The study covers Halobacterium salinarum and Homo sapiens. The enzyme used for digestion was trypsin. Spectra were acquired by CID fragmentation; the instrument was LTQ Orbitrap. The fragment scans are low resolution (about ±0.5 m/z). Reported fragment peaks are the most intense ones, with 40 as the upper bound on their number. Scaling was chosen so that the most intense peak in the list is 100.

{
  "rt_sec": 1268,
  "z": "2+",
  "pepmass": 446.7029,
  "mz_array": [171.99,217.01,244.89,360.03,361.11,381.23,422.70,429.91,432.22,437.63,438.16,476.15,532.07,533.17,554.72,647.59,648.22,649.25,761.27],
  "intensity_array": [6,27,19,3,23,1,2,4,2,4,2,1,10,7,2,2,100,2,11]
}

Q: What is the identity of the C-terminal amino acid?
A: Arginine, i.e. R.

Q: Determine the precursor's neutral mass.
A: Neutral mass: 891.391 Da; formula: (m/z − 1.00728) × 2.

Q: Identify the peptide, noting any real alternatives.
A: MIDGDWR, 0.99

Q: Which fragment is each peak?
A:
m/z 361.11: y_2
m/z 476.15: y_3
m/z 648.22: y_5
m/z 761.27: y_6
m/z 244.89: b_2
m/z 360.03: b_3
m/z 532.07: b_5
m/z 217.01: a_2
m/z 437.63: precursor-H2O++
m/z 649.25: y_5 iso1

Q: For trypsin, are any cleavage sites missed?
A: No missed cleavages.

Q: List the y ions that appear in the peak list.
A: y2, y3, y5 and y6.

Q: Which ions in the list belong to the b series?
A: b2, b3 and b5.